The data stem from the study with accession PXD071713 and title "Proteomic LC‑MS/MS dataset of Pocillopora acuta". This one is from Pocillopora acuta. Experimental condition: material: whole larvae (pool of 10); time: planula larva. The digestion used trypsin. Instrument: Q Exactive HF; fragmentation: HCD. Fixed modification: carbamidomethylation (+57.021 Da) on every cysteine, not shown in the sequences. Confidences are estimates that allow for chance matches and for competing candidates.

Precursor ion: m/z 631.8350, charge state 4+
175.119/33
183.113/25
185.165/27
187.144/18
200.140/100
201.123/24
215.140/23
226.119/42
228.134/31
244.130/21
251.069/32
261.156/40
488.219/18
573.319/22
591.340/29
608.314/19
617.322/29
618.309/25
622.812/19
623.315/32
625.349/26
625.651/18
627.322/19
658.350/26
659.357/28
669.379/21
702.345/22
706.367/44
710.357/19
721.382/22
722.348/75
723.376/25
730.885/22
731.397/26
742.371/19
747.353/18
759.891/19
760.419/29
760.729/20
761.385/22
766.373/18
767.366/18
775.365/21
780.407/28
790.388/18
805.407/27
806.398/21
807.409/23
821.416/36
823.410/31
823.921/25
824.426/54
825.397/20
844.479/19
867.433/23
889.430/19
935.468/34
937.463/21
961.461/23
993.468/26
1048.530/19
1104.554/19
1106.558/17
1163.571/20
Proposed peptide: NLQSEHHEVLGVSAGGQHTALLVK [60%] or none of these [40%]
Peak assignments: 200.140 a2 | 228.134 b2 | 488.219 b8(2+) | 591.340 y12(2+) | 622.812 b11(2+) | 627.322 precursor-18(4+) | 669.379 y14(2+) | 742.371 b14-18(2+)